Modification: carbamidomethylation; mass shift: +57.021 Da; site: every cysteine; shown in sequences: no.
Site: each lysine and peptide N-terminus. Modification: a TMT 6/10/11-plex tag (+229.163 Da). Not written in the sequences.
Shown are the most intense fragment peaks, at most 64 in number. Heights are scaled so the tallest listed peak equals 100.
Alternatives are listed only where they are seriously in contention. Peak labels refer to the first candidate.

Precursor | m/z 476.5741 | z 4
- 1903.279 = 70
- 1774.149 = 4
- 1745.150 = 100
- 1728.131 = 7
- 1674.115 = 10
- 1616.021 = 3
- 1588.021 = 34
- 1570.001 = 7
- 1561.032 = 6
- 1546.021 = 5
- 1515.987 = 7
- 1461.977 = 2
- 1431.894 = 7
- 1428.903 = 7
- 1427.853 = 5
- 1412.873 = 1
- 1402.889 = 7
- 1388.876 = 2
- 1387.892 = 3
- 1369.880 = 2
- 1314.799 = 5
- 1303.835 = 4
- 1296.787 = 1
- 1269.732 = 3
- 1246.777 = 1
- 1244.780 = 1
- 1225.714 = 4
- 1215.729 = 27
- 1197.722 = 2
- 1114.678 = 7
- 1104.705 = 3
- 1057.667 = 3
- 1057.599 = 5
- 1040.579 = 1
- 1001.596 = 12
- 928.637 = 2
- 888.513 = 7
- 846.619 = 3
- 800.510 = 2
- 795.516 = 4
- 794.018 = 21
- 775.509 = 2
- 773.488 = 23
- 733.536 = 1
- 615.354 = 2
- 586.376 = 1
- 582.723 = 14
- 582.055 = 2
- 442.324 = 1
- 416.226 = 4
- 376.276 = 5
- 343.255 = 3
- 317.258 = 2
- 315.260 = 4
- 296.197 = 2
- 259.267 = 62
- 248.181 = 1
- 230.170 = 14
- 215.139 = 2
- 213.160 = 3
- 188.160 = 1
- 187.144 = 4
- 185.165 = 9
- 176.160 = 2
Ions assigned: 1903.279 -> parent, 230.170 -> intact tag, 1561.032 -> y7, 376.276 -> y1, 315.260 -> a1, 1057.667 -> b5, 1104.705 -> y5, 846.619 -> y3, 343.255 -> b1, 733.536 -> y2, 442.324 -> b2
Suggested sequence: IVKEEIKK (0.90)
Molecular formula: C77[13C]16H163N15[15N]4O21 | Bond coverage: 6 of 7 | Source protein: Inosose isomerase (iolI, P42419) | Residues: 112-119 | Protein's organism: Bacillus subtilis | Order not shown by the fragments: none

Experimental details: Origin (species): Bacillus subtilis PY79. Experimental condition: strain: PY79; material: mature spores; extract: high pH reversed-phase peptide fraction; fraction: 6. Digestion of the proteins employed trypsin. Instrument for these spectra: Orbitrap Fusion.